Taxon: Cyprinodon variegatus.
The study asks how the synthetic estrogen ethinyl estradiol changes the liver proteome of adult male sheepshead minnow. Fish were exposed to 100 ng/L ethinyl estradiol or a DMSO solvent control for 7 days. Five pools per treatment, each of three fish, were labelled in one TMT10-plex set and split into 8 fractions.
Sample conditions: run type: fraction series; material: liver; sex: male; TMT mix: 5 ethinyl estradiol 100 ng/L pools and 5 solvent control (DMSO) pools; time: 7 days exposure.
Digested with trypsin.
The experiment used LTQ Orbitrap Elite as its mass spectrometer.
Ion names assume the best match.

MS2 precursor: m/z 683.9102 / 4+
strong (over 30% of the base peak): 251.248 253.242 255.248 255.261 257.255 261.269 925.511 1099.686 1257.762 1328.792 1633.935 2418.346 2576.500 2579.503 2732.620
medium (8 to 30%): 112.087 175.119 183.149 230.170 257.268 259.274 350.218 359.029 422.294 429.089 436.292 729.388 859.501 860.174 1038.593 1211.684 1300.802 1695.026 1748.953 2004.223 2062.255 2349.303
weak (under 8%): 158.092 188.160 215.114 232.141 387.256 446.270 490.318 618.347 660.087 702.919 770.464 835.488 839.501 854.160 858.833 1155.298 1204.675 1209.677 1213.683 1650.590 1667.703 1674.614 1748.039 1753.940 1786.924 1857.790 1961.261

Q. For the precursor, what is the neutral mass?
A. M = (m/z − 1.00728) × 4 = 2731.612 Da.

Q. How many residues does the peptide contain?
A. Residue count: 22.

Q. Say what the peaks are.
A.
imm(R-NH3) 112.09
y1-NH3 158.09
y1 175.12
y2-NH3 215.11
intact tag 230.17
y2 232.14
a2 387.26
b4++ 436.29
y4 446.27
y13++ 702.92
y7 729.39
b12-NH3++ 839.50
y9 925.51
y10 1038.59
b6 1099.69
b8 1257.76
a9 1300.80
b9 1328.79
y16 1633.94
b12 1695.03
y17 1748.95
b15 2004.22
precursor 2732.62

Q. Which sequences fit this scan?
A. [TMT6plex]-GQK[TMT6plex]VLDTGAPIRIPVGPETLGR
P(correct): 99%

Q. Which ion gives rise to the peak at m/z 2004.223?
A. The peak at m/z 2004.223 belongs to b15, i.e. the first 15 residues (GQKVLDTGAPIRIPV), charge 1+.

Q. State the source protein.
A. ATP synthase subunit beta (A0A3Q2CPA7), residues 112 to 133.